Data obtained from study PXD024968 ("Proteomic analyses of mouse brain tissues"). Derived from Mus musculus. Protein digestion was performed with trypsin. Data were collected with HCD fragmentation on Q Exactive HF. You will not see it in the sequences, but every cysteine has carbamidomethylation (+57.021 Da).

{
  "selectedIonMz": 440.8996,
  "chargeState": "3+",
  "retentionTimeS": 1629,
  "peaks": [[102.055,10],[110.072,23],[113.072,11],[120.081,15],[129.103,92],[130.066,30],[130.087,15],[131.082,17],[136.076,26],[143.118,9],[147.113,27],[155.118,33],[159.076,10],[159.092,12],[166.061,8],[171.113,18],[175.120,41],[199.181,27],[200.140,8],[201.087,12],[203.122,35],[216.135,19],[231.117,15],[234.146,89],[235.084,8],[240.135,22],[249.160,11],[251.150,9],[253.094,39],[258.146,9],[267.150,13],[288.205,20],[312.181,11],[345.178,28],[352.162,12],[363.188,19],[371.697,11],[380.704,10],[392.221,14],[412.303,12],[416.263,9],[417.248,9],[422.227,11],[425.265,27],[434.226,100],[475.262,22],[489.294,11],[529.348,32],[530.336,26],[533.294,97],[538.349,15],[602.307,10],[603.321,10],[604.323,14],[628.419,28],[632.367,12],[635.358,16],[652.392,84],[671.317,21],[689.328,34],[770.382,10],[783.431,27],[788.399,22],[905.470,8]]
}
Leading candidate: GTEKWSVVAESK (firm)
Elemental formula: C58H93N15O20
Monoisotopic mass: 1319.6721 Da
Explained intensity: 44%
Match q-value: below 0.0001
Organism: Mus musculus
Precursor neutral mass: 1319.677 Da
Order not shown by the fragments: G1-T2, E3-K4, W5-S6
Assignments: 102.055 = imm. E, 129.103 = y1-H2O, 130.087 = y1-NH3, 131.082 = a2, 147.113 = y1, 159.076 = b2, 159.092 = imm. W, 216.135 = y2-H2O, 234.146 = y2, 258.146 = y5-H2O(2+), 267.150 = y5(2+), 345.178 = y3-H2O, 363.188 = y3, 434.226 = y4, 533.294 = y5, 632.367 = y6, 671.317 = b6-H2O, 689.328 = b6, 770.382 = b7-H2O, 788.399 = b7, 905.470 = y8
Likely interfering peptide: DHVLGLAR (2+, m/z 440.76): 175.120 = y1, 253.094 = b2, 352.162 = b3, 416.263 = y4, 529.348 = y5, 628.419 = y6